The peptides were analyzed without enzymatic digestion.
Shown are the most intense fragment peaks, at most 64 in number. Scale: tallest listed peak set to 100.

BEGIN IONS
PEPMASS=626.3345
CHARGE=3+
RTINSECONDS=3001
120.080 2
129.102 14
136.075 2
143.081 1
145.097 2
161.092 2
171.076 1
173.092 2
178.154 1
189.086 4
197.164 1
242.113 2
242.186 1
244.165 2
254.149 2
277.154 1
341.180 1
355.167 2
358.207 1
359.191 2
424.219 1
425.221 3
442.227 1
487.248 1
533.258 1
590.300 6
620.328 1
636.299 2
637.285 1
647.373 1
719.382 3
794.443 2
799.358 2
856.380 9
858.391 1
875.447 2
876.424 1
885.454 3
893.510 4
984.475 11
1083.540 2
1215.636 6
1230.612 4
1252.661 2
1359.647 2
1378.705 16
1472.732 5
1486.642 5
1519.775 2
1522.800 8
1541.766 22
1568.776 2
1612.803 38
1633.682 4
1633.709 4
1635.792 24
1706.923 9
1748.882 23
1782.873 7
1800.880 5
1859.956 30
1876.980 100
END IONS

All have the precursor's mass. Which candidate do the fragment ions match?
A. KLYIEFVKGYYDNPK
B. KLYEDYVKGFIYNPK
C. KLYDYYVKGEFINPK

Pick A, KLYIEFVKGYYDNPK.

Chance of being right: 0.99
Peak assignments:
- 120.080: immonium F
- 129.102: y1-H2O
- 136.075: immonium Y
- 242.186: b2
- 244.165: y2
- 341.180: y3-NH3
- 358.207: y3
- 620.328: precursor-H2O+++
- 636.299: y5
- 647.373: b5
- 794.443: b6
- 799.358: y6
- 856.380: y7
- 893.510: b7
- 984.475: y8
- 1083.540: y9
- 1230.612: y10
- 1359.647: y11
- 1472.732: y12
- 1519.775: b12
- 1635.792: y13
- 1748.882: y14
- 1876.980: precursor